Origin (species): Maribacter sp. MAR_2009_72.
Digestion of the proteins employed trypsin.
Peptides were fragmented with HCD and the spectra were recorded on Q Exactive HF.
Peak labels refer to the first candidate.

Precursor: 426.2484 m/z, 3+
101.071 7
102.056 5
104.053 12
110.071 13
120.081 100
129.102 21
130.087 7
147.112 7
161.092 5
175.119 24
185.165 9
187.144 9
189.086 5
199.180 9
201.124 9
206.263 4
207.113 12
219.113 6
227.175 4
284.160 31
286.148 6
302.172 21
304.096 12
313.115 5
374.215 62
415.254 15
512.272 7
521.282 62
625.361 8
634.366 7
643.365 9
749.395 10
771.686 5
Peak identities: 175.119 [y1+], 374.215 [y3+], 521.282 [y4+], 634.366 [y5+], 749.395 [y6+], 189.086 [b2+], 302.172 [b3+], 415.254 [b4+], 643.365 [b6+], 286.148 [y2-NH3+], 284.160 [b3-H2O+], 625.361 [b6-H2O+], 161.092 [a2+], 199.180 [int(LI-CO)], 201.124 [int(SL)], 219.113 [int(FA)], 227.175 [int(LI)], 101.071 [imm Q], 120.081 [imm F]
Rank 1: TSLILDIFAQR 99%
Mods: none | Mass error: +3.7 ppm | Order taken from the database: T1-S2, A9-Q10